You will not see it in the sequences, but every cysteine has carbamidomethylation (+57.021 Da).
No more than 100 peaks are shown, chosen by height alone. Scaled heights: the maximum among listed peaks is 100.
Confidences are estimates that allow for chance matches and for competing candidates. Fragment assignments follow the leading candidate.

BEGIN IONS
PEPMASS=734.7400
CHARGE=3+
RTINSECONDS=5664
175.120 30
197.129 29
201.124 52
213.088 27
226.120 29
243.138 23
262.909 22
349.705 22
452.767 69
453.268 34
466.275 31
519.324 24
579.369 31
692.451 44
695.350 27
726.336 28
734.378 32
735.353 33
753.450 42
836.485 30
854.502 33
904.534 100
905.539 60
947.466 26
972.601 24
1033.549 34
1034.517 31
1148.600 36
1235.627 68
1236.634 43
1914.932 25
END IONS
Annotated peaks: y7 at 904.534; y7²⁺ at 452.767; y10 at 1235.627; y7+i at 905.539; a2 at 201.124; y5 at 692.451; y10+i at 1236.634; b7 at 753.450; y9 at 1148.600; y8 at 1033.549; y7²⁺+i at 453.268; b8 at 854.502; y3 at 466.275; y4 at 579.369; b8-H2O at 836.485; y1 at 175.120; PV internal at 197.129; PD internal at 213.088
Rank 1: DLTKPVVTISDEPDILYKR
How sure: near certain
Molecular formula: C99H164N24O32
Theoretical neutral mass: 2201.1943 Da
Precursor error: +1.7 ppm
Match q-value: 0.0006
Protein's organism: Homo sapiens
Order taken from the database: D1-V7, P13-D14, Y17-K18

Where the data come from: Sample from Homo sapiens. Digestion enzyme: trypsin. Measured on Orbitrap Exploris 480 (HCD).